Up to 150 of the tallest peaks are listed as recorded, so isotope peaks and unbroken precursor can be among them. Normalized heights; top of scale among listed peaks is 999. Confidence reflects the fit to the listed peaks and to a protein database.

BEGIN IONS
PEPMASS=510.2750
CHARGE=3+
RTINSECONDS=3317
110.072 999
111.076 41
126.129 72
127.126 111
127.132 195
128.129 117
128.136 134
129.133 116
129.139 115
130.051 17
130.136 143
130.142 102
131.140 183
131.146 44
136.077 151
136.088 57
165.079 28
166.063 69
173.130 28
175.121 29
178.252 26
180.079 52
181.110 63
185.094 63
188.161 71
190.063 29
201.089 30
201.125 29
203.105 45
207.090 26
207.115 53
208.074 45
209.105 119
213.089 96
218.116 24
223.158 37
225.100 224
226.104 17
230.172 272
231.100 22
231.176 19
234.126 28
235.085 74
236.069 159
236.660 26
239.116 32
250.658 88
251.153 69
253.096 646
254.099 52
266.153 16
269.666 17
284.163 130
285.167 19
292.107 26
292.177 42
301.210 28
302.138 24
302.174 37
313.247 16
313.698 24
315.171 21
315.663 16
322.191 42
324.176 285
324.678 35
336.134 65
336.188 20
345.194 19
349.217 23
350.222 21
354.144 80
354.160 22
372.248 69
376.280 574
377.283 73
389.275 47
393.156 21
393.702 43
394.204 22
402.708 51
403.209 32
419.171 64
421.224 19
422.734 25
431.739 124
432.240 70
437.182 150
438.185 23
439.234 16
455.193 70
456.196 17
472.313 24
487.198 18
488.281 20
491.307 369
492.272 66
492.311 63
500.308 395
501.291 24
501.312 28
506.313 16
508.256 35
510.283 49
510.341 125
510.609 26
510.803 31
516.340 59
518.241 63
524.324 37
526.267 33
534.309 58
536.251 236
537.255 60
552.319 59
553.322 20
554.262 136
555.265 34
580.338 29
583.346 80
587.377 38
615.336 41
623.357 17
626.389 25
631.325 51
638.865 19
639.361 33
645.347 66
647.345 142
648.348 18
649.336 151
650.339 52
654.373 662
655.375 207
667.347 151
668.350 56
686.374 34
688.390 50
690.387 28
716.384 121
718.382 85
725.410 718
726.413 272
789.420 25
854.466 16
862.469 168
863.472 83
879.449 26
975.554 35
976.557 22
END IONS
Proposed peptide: DHTTVLHAYDK(tmt) [near certain]
Elemental formula: C65[13C]4H106N17[15N]O21
Calculated monoisotopic mass: 1527.7884 Da
Error: +9.6 ppm
Cleavages seen: 9 of 10
Taxon: Desulfitobacterium hafniense
Neutral mass: 1527.803 Da
Residues whose order the peaks leave open: D1-H2
Labelled peaks: 376.280 y1, 491.307 y2, 654.373 y3, 725.410 y4, 862.469 y5, 431.739 y5(2+), 975.554 y6, 488.281 y6(2+), 638.865 y9(2+), 253.096 b2, 354.144 b3, 455.193 b4, 554.262 b5, 667.347 b6, 402.708 b7(2+), 422.734 y5-18(2+), 235.085 b2-18, 336.134 b3-18, 437.182 b4-18, 536.251 b5-18, 649.336 b6-18, 393.702 b7-18(2+), 225.100 a2, 526.267 a5, 173.130 int. TV-28, 181.110 int. HA-28, 185.094 int. TT-18, 201.125 int. TV, 203.105 int. TT, 209.105 int. HA, 223.158 int. LH-28, 239.116 int. HT, 251.153 int. LH, 284.163 int. TTV-18, 302.174 int. TTV, 322.191 int. LHA, 350.222 int. VLH, 439.234 int. HTTV, 487.198 int. HAYD, 110.072 imm. H, 136.077 imm. Y, 230.172 intact tag, 126.129 reporter, 127.126 reporter, 127.132 reporter, 128.129 reporter, 128.136 reporter, 129.133 reporter, 129.139 reporter, 130.136 reporter, 130.142 reporter, 131.140 reporter, 131.146 reporter, 111.076 imm. H iso1, 226.104 a2 iso1, 231.176 intact tag iso1, 254.099 b2 iso1, 285.167 int. TTV-18 iso1, 377.283 y1 iso1, 394.204 b7-18(2+) iso1, 403.209 b7(2+) iso1, 432.240 y5(2+) iso1, 438.185 b4-18 iso1, 456.196 b4 iso1, 492.311 y2 iso1, 537.255 b5-18 iso1, 555.265 b5 iso1, 650.339 b6-18 iso1, 655.375 y3 iso1, 668.350 b6 iso1, 726.413 y4 iso1, 863.472 y5 iso1, 976.557 y6 iso1

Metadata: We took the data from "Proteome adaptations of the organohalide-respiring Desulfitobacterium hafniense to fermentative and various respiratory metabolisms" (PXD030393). Sample organism: Desulfitobacterium hafniense DCB-2. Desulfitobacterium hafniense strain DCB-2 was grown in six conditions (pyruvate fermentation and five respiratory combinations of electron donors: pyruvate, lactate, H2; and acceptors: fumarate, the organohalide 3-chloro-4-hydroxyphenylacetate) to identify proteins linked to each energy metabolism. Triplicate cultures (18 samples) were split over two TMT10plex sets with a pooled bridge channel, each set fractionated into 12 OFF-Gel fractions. The sample: strain: DCB-2; material: cells; extract: OFF-Gel peptide fraction; fraction: 07. The protease here was trypsin. Which instrument and fragmentation? Orbitrap Fusion Lumos and HCD.